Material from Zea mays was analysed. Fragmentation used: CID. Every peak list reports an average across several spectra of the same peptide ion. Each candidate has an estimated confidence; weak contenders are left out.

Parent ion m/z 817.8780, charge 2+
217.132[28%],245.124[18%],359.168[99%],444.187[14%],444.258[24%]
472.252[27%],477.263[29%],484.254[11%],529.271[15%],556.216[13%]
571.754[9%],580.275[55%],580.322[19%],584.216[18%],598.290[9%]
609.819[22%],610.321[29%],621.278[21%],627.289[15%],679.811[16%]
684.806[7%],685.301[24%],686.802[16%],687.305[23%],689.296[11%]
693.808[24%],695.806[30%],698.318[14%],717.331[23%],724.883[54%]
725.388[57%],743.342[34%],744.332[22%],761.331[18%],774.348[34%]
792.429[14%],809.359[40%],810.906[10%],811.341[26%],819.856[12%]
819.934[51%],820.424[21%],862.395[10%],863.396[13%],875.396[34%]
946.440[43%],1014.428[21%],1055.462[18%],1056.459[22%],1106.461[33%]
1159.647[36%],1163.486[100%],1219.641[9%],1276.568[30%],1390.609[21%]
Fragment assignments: y5 580.275, y6 +H 717.331, y7 +G 774.348, y8 +T 875.396, y9 +A 946.440, y10 +C[+57.0215] 1106.461, y11 +G 1163.486, y12 +L 1276.568, y13 +N 1390.609, y13²⁺ 695.806, y14²⁺ +M 761.331, b2 +LM 245.124, b3 +N 359.168, b4 +L 472.252, b5 +G 529.271, b6 +C[+57.0215] 689.296, b10 1055.462, b13²⁺ +PSF 693.808, b14²⁺ +V 743.342, y13-H2O²⁺ 686.802, y13-NH3²⁺ 687.305, b13-H2O²⁺ 684.806, b13-NH3²⁺ 685.301, a2 217.132, a4 444.258, precursor-NH3²⁺ 809.359, b10 isotope 1056.459
Best match: LMNLGC[+57.0215]ATGHPSFVM [very high, 99%]
Mods: carbamidomethylation on C6 | Elemental formula: C70H111N19O20S3 | Theoretical neutral mass: 1633.7415 Da | Intensity explained: 59% | Backbone bonds with an ion: 12 of 14 | Residues the ladder does not order: P11-F13